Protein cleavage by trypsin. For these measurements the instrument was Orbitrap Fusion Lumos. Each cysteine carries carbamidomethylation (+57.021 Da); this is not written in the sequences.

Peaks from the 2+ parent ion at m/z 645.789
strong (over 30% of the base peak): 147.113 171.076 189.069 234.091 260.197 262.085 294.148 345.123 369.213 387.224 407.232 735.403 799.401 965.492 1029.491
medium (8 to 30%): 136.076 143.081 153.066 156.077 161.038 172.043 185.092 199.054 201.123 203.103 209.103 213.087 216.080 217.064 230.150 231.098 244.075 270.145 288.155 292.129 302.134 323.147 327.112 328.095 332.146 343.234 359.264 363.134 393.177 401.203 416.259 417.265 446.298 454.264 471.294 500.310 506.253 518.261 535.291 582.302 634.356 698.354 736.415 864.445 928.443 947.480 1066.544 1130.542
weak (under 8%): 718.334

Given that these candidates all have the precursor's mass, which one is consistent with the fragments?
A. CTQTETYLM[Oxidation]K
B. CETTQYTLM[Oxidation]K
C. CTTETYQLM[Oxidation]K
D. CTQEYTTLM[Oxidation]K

Select C (CTTETYQLM[Oxidation]K). Counting the matched b and y ions gives 6 for A, 5 for B, 11 for C and 6 for D.

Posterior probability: 0.99
Assigned peaks: 234.091 is a2, 965.492 is y8-CH4SO, 262.085 is b2, 1029.491 is y8, 294.148 is y2, 799.401 is y6, 147.113 is y1, 345.123 is b3-H2O, 735.403 is y6-CH4SO, 407.232 is y3, 698.354 is y5, 864.445 is y7-CH4SO, 244.075 is b2-H2O, 928.443 is y7, 634.356 is y5-CH4SO, 535.291 is y4, 343.234 is y3-CH4SO, 230.150 is y2-CH4SO, 1066.544 is y9-CH4SO, 136.076 is immonium Y, 363.134 is b3, 393.177 is int(TYQ), 1130.542 is y9, 471.294 is y4-CH4SO, 332.146 is int(TTE), 518.261 is y4-NH3